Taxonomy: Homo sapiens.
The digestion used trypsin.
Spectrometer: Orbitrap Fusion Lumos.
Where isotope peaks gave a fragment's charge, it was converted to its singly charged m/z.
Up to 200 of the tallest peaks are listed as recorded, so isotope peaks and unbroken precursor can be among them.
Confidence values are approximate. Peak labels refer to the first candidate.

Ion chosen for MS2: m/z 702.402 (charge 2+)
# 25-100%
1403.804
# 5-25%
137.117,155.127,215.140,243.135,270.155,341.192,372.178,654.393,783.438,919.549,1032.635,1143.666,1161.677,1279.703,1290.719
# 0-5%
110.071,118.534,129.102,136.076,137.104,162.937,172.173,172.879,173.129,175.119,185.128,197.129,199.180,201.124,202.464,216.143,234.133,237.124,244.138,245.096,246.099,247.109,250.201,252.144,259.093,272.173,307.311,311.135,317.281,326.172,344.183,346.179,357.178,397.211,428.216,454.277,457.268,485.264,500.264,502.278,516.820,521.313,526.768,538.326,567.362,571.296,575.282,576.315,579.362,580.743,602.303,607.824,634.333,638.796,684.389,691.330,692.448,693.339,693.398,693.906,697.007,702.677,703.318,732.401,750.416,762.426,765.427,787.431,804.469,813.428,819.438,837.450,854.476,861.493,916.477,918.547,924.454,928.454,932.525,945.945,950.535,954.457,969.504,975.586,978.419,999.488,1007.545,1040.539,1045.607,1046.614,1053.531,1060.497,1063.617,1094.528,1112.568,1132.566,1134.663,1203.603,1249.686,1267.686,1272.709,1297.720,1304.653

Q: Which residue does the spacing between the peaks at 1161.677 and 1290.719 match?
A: The observed gap, 129.042, agrees with the residue mass of glutamate (E), 129.043.

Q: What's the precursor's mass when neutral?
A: From (m/z − 1.00728) × 2 we get 1402.789 Da.

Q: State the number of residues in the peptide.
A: The peptide is 12 residues long.

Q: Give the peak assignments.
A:
155.127,y1
270.155,y2
341.192,y3
454.277,y4
567.362,y5
654.393,y6
783.438,y7
919.549,y8
1032.635,y9
516.820,y9^2+
1161.677,y10
1290.719,y11
243.135,b2
372.178,b3
485.264,b4
750.416,b6
837.450,b7
950.535,b8
1063.617,b9
1134.663,b10
1249.686,b11
137.117,y1-H2O
252.144,y2-H2O
765.427,y7-H2O
1143.666,y10-H2O
1272.709,y11-H2O
732.401,b6-H2O
819.438,b7-H2O
932.525,b8-H2O
1045.607,b9-H2O
215.140,a2
344.183,a3
457.268,a4
693.398,prec-H2O^2+
1403.804,prec
173.129,internal SI-CO
185.128,internal LA
201.124,internal SI
250.201,internal LK(+8.01)
259.093,internal EE
216.143,a2 M+1
244.138,b2 M+1
693.906,prec-H2O^2+ M+1

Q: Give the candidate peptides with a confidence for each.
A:
#1 LEELK(+8.01)ESILADK(+8.01): 99%

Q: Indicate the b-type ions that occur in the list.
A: b2, b3, b4, b6, b7, b8, b9, b10 and b11.

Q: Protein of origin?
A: 26S proteasome non-ATPase regulatory subunit 10 (PSMD10, O75832), residues 19 to 30.

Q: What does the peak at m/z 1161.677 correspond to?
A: m/z 1161.677 is assigned as y10, that is, the last 10 residues (ELKESILADK), charge 1+.